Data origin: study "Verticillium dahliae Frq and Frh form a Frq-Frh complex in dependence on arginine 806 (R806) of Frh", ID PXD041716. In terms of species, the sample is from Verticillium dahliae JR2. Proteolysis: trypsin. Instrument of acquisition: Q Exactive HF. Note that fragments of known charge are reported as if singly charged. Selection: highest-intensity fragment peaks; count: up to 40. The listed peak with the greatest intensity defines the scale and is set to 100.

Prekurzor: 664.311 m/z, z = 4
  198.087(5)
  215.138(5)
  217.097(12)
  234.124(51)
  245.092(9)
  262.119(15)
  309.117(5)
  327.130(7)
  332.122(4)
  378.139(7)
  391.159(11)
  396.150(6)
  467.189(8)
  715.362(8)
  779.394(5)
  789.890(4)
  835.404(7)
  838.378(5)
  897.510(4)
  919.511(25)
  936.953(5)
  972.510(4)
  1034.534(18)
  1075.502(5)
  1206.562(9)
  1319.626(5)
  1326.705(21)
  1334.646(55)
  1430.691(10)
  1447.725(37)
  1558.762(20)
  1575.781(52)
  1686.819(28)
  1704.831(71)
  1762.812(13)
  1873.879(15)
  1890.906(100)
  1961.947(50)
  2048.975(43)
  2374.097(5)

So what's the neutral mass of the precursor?
It comes to 2653.215 Da, via (m/z − 1.00728) × 4.

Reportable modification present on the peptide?
No, there is none to report.

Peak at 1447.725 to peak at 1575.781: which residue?
Difference 128.056, in line with glutamine (Q) (residue mass 128.059).

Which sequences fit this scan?
NFEGGTSAWEQIGAGDDRRPESFK (firm, 99%)

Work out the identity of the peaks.
y7: 919.511
y8: 1034.534
y12: 1334.646
y13: 1447.725
y14: 1575.781
y15: 1704.831
y16: 1890.906
y17: 1961.947
y18: 2048.975
y19²⁺: 1075.502
b2: 262.119
b3: 391.159
y13-NH3: 1430.691
y13-H2O²⁺: 715.362
y14-NH3: 1558.762
y14-H2O²⁺: 779.394
y15-H2O: 1686.819
y16-NH3: 1873.879
y16-H2O²⁺: 936.953
b2-NH3: 245.092
a2: 234.124

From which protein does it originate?
NADH:ubiquinone oxidoreductase 30kDa subunit domain-containing protein (BJF96_g9443, A0A2J8D4S2), residues 249 to 272.

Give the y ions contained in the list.
y7, y8, y12, y13, y14, y15, y16, y17, y18 and y19.